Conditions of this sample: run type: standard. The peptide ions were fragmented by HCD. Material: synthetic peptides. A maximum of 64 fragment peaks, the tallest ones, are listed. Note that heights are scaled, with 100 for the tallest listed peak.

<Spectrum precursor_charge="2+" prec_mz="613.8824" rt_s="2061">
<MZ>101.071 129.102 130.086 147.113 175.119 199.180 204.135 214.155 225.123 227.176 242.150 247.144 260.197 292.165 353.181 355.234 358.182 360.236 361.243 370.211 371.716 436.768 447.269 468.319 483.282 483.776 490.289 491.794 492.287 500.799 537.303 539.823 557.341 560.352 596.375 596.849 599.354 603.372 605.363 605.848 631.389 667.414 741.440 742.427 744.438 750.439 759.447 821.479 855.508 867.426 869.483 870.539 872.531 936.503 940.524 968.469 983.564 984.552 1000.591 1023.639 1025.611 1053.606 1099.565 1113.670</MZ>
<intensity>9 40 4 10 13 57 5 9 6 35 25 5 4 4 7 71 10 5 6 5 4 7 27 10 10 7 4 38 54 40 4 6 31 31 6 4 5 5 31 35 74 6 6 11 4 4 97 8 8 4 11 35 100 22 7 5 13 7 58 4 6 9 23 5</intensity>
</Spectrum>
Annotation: {"147.113": "y1", "204.135": "y2", "360.236": "y3", "447.269": "y4", "560.352": "y5", "631.389": "y6", "759.447": "y7", "872.531": "y8", "436.768": "y8(2+)", "1000.591": "y9", "500.799": "y9(2+)", "1113.670": "y10", "557.341": "y10(2+)", "227.176": "b2", "355.234": "b3", "468.319": "b4", "596.375": "b5", "667.414": "b6", "1023.639": "b9", "129.102": "y1-H2O", "130.086": "y1-NH3", "741.440": "y7-H2O", "742.427": "y7-NH3", "371.716": "y7-NH3(2+)", "855.508": "y8-NH3", "983.564": "y9-NH3", "491.794": "y9-H2O(2+)", "492.287": "y9-NH3(2+)", "199.180": "a2", "214.155": "internal LQ-CO", "242.150": "internal LQ", "370.211": "internal QLQ", "101.071": "Imm-Q"}
Top candidate: LLQLQALSRGK - firm
Modifications: none | Share of listed intensity explained: 74% | Precursor neutral mass: 1225.750 Da